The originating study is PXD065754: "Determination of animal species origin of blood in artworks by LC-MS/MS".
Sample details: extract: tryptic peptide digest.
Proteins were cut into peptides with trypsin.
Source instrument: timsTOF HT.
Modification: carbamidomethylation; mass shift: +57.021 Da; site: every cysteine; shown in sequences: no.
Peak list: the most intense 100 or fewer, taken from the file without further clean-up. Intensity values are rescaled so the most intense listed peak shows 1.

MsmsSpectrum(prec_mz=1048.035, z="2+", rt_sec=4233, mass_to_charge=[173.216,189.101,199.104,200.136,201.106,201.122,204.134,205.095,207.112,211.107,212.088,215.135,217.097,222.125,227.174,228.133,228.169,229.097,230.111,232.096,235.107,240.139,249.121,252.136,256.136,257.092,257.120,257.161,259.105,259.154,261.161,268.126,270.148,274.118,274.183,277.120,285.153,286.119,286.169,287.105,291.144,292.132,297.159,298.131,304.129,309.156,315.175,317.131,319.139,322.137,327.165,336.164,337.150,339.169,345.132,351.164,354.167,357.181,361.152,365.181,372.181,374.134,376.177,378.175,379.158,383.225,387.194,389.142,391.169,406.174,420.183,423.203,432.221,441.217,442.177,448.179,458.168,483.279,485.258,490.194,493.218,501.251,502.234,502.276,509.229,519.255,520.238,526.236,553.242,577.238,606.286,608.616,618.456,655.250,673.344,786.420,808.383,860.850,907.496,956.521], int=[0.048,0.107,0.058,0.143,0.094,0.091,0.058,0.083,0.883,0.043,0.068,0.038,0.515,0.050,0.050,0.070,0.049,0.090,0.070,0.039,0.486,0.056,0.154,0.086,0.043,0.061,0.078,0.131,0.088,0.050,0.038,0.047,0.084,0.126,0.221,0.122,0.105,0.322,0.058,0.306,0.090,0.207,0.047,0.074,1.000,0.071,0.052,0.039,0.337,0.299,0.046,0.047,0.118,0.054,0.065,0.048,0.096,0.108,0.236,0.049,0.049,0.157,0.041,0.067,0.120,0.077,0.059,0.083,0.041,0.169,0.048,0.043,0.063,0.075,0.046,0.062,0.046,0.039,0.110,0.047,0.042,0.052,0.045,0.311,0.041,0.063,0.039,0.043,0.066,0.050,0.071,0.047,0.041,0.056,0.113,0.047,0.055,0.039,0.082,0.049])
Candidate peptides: {"FSSFGNLSSPTAILGNPMVR": "less likely"}
Measured neutral mass: 2094.055 Da
Ions assigned: b3-H2O at 304.129, a2 at 207.112, b2-H2O at 217.097, b2 at 235.107, int FGN at 319.139, y4 at 502.276, b3 at 322.137, y2 at 274.183, y2-NH3 at 257.161, int SSFG at 379.158, y6 at 673.344, y4-NH3 at 485.258, int GNL at 285.153, int PTAI at 383.225, int FGNL at 432.221, y7 at 786.420, b5 at 526.236